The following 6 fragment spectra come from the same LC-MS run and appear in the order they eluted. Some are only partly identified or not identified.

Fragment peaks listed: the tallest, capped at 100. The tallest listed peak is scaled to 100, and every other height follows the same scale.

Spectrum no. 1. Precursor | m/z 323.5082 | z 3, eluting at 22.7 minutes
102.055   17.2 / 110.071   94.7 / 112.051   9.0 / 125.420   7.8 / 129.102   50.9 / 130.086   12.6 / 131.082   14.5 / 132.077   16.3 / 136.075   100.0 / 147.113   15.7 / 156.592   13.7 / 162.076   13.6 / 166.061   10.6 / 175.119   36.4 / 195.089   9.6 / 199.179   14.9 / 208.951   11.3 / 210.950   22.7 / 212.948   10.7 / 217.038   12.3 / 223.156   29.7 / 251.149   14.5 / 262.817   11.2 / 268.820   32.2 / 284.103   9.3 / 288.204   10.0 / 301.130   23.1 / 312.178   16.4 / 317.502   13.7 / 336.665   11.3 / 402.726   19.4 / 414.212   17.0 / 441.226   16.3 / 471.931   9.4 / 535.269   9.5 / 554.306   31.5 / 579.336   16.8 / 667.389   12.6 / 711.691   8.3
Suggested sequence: YHILEHR via the M+1 peak - 0.99
Molecular formula: C44H66N14O11
Order not fixed by the main ion series: none
Marked peaks: immonium E = 102.055, immonium H = 110.071, immonium Y = 136.075, y2^2 = 156.592, y1 = 175.119, internal HI-28 = 223.156, internal HI = 251.149, y6^3 = 268.820, b2 = 301.130, y2 = 312.178, p-17^3 = 317.502, y6^2 = 402.726, b3 = 414.212, y3 = 441.226, y4 = 554.306, y5 = 667.389

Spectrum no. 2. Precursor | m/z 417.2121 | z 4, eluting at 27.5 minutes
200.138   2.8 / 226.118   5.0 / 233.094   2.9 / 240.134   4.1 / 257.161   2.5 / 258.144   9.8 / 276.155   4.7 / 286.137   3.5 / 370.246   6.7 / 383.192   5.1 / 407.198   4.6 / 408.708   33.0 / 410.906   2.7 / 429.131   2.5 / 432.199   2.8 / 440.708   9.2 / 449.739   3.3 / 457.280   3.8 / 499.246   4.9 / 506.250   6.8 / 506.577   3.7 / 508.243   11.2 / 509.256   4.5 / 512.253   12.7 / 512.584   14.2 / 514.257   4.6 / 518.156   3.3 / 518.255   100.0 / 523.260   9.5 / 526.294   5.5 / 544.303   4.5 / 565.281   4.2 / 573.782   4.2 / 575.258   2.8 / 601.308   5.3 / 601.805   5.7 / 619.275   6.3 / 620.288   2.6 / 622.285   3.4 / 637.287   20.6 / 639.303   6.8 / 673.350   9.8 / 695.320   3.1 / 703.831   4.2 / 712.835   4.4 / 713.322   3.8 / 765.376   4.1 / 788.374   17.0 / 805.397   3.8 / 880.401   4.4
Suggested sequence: LGGK[+14.0157]LSSEDKETMEK - 0.70; or LGGKLSSE[+14.0157]DKETMEK - 0.15
Marked peaks (first sequence): a3 = 200.138, internal TM = 233.094, internal GGK[+14.0157] = 257.161, y2-18 = 258.144, y2 = 276.155, b4 = 370.246, y6^2 = 383.192, y3 = 407.198, y7-17^2 = 432.199, y7^2 = 440.708, y13^3 = 499.246, y4 = 508.243, y14^3 = 518.255, y5-18 = 619.275, y5 = 637.287, y6 = 765.376, y7 = 880.401

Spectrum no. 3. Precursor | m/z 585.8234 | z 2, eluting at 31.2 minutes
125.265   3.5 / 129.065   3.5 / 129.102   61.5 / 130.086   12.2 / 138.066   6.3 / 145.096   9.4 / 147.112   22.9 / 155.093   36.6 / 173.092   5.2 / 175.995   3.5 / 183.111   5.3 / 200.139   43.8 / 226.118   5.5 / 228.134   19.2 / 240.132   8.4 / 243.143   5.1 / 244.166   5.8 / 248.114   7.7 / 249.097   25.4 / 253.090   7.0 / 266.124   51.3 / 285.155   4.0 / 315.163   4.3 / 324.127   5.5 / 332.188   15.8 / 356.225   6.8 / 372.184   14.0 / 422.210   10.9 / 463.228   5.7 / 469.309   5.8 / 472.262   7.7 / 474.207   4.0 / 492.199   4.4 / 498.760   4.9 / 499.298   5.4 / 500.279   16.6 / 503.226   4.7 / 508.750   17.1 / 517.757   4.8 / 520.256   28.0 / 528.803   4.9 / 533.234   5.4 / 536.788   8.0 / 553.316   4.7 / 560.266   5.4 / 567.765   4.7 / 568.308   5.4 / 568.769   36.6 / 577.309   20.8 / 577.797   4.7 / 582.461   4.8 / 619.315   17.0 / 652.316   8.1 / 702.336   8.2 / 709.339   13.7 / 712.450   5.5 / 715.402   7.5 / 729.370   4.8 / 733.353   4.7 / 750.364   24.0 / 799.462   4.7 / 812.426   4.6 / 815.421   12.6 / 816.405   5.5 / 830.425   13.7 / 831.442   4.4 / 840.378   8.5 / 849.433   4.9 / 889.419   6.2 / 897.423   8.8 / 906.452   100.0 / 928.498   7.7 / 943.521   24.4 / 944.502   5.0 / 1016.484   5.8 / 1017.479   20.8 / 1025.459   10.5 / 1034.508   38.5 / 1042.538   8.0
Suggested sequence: no reliable match

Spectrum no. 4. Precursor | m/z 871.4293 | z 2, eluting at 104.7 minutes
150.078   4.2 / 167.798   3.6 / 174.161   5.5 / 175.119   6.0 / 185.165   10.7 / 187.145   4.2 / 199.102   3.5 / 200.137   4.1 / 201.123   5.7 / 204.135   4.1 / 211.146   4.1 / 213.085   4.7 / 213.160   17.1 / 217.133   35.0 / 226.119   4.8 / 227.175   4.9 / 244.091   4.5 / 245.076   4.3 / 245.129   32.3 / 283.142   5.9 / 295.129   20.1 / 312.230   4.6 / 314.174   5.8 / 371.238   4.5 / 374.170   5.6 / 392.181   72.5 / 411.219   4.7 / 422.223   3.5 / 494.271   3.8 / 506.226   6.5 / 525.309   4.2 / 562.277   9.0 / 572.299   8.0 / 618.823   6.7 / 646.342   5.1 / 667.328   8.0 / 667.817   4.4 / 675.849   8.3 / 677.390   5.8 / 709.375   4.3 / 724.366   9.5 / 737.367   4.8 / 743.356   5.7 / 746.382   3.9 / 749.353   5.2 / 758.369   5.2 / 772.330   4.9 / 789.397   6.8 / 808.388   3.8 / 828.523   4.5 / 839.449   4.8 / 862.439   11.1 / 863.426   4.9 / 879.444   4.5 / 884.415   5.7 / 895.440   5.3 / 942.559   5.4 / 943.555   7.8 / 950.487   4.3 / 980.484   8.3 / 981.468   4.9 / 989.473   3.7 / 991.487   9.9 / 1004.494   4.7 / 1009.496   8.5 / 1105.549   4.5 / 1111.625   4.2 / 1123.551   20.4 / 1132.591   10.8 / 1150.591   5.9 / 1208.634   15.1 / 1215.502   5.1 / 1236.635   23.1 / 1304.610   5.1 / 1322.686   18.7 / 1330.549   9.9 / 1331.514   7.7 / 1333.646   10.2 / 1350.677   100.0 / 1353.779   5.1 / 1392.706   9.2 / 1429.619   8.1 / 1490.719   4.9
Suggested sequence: LTRPGSSYFNLNPFE - 0.99
Molecular formula: C80H116N20O24
Order not fixed by the main ion series: L1-R3, P4-G5, S6-Y8, F14-E15
Marked peaks: a2 = 187.145, internal PF-28 = 217.133, internal PF = 245.129, y2 = 295.129, b3 = 371.238, y3-18 = 374.170, y3 = 392.181, y4 = 506.226, b5 = 525.309, b10^2 = 562.277, b11^2 = 618.823, b12-17^2 = 667.328, b12^2 = 675.849, b13^2 = 724.366, b14-17^2 = 789.397, b8 = 862.439, b9-18 = 991.487, b9 = 1009.496, b10-18 = 1105.549, b10 = 1123.551, a11 = 1208.634, b11 = 1236.635, a12 = 1322.686, b12-17 = 1333.646, b12 = 1350.677

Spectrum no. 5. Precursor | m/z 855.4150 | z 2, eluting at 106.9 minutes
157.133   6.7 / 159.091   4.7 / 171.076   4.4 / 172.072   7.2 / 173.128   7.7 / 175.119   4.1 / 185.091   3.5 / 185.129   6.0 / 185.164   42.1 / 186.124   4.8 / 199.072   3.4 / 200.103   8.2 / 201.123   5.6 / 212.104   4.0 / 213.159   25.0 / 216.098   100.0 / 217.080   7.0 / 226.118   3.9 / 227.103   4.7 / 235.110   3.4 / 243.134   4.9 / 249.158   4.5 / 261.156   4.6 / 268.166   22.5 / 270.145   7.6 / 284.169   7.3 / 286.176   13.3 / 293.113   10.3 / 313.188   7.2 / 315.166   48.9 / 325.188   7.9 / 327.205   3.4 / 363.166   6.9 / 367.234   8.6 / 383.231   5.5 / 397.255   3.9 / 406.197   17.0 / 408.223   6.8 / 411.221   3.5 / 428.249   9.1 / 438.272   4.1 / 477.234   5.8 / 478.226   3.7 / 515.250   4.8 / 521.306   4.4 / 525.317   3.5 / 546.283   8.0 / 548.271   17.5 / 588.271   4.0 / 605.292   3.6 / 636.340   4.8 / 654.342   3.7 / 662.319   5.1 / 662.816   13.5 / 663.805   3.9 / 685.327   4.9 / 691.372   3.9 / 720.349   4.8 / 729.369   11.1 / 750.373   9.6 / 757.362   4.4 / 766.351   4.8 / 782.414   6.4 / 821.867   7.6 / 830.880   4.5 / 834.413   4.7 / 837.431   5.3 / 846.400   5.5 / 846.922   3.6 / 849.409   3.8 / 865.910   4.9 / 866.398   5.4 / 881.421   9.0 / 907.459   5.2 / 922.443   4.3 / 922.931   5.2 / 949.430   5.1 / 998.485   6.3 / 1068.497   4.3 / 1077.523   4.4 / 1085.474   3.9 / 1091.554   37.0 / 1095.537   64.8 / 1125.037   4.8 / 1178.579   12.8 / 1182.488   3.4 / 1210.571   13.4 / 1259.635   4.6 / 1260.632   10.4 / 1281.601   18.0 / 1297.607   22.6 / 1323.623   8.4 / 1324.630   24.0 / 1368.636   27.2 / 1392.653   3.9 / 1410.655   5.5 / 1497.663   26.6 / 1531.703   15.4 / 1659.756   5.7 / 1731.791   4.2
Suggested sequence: VLSECSPLMNDIFNK - 0.99
Molecular formula: C74H120N18O24S2
Order not fixed by the main ion series: V1-L2, P7-L8, N14-K15
Marked peaks: a2 = 185.164, b2 = 213.159, y2 = 261.156, y3 = 408.223, b4-18 = 411.221, y4 = 521.306, y9^2 = 546.283, y5 = 636.340, y6 = 750.373, p-18^2 = 846.400, y7 = 881.421, y9 = 1091.554, y10 = 1178.579, y11 = 1281.601, y12-18 = 1392.653, y12 = 1410.655, y13 = 1497.663

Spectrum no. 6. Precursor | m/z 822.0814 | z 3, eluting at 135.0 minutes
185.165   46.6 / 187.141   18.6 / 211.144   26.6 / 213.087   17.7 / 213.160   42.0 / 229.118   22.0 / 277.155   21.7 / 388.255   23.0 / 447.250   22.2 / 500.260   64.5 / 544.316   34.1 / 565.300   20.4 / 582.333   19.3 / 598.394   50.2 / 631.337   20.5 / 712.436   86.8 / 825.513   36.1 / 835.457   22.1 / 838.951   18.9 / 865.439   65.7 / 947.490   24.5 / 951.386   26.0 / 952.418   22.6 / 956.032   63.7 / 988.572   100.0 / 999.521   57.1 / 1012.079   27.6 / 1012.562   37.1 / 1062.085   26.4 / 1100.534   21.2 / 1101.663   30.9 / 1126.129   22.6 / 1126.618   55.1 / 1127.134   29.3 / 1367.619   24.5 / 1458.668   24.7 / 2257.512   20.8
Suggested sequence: FSDLTEEEFYTIYLNPLLQK via the M+1 peak - 0.90
Molecular formula: C116H171N23O36
Order not fixed by the main ion series: F1-E8, F9-T11, P16-L17, L18-K20
Marked peaks: y3 = 388.255, y5 = 598.394, y6 = 712.436, y7 = 825.513, b8 = 951.386, y8 = 988.572, y9 = 1101.663

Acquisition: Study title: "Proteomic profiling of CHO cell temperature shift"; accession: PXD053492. The analysed material came from Cricetulus griseus. Sample details: strain: CHO-K1 (monoclonal antibody producing); material: cells; medium: SFM-II; treatment: 37 °C (no shift). The enzyme used for digestion was trypsin. Tandem mass spectra were obtained on Orbitrap Eclipse by means of HCD fragmentation.